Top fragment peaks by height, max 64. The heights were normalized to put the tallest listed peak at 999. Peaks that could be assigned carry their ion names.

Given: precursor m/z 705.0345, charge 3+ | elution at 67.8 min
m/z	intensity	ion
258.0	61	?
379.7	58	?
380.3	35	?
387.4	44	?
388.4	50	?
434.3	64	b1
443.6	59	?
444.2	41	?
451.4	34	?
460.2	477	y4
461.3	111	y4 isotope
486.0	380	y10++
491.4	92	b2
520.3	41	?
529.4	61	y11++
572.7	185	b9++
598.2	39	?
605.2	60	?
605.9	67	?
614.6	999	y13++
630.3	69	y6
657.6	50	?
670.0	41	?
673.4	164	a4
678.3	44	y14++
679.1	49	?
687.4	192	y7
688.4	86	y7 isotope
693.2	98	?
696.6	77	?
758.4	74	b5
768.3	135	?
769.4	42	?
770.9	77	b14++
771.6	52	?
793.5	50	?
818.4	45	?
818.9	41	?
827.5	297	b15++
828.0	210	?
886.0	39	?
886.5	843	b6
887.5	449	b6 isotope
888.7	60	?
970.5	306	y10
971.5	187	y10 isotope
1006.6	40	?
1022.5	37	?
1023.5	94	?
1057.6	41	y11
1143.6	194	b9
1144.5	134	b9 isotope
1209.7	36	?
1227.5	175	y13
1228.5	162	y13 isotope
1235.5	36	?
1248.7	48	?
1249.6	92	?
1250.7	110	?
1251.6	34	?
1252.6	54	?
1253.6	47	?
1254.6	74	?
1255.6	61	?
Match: (+304.21)-EGPLGQP(+15.99)GSP(+15.99)GLGGLP(+15.99)GDR
Conf.: fair, 70%
Next best: other (speculative, 30%)

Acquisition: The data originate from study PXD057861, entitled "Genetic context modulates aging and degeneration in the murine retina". Sample species: Mus musculus. Sample details: material: retina; mixed conditions: nine mouse strains at 4, 12 and 18 months, both sexes, plus pooled carrier channel. The digestion used trypsin. Note that the data were acquired on Orbitrap Eclipse with CID fragmentation. Expect fragment mass errors of up to 0.5 m/z.